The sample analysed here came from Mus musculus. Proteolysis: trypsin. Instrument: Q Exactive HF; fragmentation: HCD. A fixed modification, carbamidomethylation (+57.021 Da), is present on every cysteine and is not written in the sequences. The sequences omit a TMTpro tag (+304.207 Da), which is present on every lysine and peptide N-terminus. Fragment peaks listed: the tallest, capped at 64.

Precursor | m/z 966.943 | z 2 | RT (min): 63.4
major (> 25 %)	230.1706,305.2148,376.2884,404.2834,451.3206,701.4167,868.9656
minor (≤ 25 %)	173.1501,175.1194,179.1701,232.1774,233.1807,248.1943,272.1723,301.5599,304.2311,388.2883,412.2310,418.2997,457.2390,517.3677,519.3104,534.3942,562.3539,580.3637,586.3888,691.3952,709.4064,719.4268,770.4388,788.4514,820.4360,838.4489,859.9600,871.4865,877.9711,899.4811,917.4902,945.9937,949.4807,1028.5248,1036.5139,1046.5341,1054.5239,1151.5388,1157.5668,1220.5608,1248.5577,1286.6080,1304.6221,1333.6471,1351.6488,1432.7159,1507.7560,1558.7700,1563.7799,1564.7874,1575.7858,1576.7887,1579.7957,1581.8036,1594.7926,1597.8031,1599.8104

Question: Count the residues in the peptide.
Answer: 10 residues long.

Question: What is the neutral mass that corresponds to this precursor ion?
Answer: Mass (neutral) 1931.871 Da, computed as (m/z − 1.00728) × 2.

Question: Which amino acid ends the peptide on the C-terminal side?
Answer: K = lysine.

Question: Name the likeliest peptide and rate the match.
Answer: VLS(ph)DS(ph)EEEEK
P(correct): 99%

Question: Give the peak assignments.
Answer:
305.2148 → cleaved tag
376.2884 → a1
404.2834 → b1
451.3206 → y1
517.3677 → b2
562.3539 → y2-H2O
580.3637 → y2
586.3888 → b3-H3PO4
691.3952 → y3-H2O
701.4167 → b4-H3PO4
709.4064 → y3
820.4360 → y4-H2O
838.4489 → y4
949.4807 → y5-H2O
1036.5139 → y6-H3PO4
1151.5388 → y7-H3PO4

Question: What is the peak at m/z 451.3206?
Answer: m/z 451.3206 is y1: the last residue (K), charge 1+.

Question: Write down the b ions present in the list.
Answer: b1 and b2.